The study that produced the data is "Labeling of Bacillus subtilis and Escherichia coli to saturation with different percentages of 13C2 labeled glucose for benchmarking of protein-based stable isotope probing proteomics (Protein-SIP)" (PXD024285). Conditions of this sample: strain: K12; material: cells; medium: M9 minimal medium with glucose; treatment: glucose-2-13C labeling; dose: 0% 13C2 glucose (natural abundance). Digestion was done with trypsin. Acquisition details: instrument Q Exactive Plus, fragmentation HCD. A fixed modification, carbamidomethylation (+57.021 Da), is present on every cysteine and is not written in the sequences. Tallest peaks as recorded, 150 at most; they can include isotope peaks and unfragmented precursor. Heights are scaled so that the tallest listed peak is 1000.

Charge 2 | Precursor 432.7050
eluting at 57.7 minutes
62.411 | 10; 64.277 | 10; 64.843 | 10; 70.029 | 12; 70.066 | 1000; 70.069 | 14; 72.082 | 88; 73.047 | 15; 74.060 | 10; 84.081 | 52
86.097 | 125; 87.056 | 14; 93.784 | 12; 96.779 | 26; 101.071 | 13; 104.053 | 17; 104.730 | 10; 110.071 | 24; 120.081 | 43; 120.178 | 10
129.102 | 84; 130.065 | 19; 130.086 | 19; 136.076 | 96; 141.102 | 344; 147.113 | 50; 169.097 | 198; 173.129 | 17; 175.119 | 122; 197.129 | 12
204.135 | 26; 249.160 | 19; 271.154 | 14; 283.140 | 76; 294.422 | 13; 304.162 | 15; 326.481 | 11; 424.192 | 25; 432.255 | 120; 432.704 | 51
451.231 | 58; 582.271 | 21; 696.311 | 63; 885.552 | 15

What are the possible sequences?
PANMFER, fairly high

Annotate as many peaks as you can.
175.119 (y1), 304.162 (y2), 451.231 (y3), 582.271 (y4), 696.311 (y5), 169.097 (b2), 283.140 (b3), 141.102 (a2), 424.192 (parent-NH3(2+)), 432.704 (parent(2+)), 70.066 (immonium P), 87.056 (immonium N), 104.053 (immonium M), 120.081 (immonium F)

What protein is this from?
Protein TonB (tonB, P02929, Escherichia coli), residues 198 to 204.

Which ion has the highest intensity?
The peak at m/z 70.066 is immonium P: the immonium ion of proline.